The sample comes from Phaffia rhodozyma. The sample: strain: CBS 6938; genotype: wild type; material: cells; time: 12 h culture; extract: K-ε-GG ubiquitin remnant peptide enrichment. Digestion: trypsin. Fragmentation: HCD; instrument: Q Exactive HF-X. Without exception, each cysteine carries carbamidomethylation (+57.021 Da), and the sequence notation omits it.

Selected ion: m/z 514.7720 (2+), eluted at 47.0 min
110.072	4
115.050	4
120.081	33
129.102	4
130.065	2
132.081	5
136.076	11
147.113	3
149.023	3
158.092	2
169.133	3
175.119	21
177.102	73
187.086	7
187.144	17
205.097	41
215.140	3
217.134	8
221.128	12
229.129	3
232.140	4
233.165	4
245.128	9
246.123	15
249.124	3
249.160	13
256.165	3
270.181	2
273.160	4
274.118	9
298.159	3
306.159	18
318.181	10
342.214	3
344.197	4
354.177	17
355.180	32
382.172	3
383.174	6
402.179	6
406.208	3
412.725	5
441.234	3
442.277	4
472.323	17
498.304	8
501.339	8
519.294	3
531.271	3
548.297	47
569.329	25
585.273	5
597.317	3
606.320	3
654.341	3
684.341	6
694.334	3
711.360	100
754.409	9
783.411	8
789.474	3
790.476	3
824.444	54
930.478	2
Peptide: GFLYK(+114.04)MR (almost certain, 99%)
Calculated mass: 1027.5273 Da
Error: +2.1 ppm
Cleavages seen: 5 of 6
Observed mass: 1027.529 Da
Labelled peaks: 120.08 imm F, 136.08 imm Y, 158.09 y1-NH3, 175.12 y1, 177.10 a2, 187.09 b2-H2O, 205.10 b2, 306.16 y2, 318.18 b3, 406.21 int. YK(+114.04), 412.73 y5++, 519.29 int. LYK(+114.04), 531.27 y3-NH3, 548.30 y3, 694.33 y4-NH3, 711.36 y4, 824.44 y5